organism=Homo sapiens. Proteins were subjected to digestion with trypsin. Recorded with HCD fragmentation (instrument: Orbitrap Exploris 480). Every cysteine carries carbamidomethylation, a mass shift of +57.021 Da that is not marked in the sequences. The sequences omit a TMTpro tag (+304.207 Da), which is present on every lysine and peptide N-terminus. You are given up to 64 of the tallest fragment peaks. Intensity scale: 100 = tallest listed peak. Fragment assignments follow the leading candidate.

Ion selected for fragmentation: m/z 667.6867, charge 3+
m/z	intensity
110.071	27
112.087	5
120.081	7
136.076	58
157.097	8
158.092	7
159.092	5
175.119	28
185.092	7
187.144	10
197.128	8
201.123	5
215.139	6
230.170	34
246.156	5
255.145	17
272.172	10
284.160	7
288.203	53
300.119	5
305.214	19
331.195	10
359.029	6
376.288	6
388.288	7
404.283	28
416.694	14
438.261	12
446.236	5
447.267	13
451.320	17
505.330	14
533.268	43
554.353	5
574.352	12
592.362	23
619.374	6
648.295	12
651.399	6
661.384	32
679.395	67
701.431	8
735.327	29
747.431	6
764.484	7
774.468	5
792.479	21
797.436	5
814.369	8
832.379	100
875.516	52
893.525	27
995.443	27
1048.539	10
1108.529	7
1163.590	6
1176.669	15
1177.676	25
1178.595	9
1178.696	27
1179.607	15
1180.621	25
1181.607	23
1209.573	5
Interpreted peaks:
175.119,y1 +R
272.172,y2 +P
446.236,y4 +SS
533.268,y5 +S
648.295,y6 +D
735.327,y7 +S
832.379,y8 +P
416.694,y8 2+
995.443,y9 +Y
1108.529,y10 +I
1209.573,y11 +T
404.283,b1 +V
505.330,b2 +T
592.362,b3 +S
679.395,b4 +S
792.479,b5 +I
893.525,b6 +T
158.092,y1-NH3
255.145,y2-NH3
814.369,y8-H2O
574.352,b3-H2O
661.384,b4-H2O
774.468,b5-H2O
875.516,b6-H2O
376.288,a1
651.399,a4
764.484,a5
157.097,int(PS-CO)
185.092,int(PS)
187.144,int(IT-CO)
197.128,int(IT-H2O)
201.123,int(SI)
215.139,int(IT)
300.119,int(PSD)
112.087,Imm-R-NH3
136.076,Imm-Y
305.214,whole tag
Best match: VTSSITIYPSDSSSPR
Certainty: 99%
Mods: only the fixed ones | Matched intensity: 66% | Bonds covered: 14 of 15 | From protein: Leucine zipper protein 1 (LUZP1, Q86V48)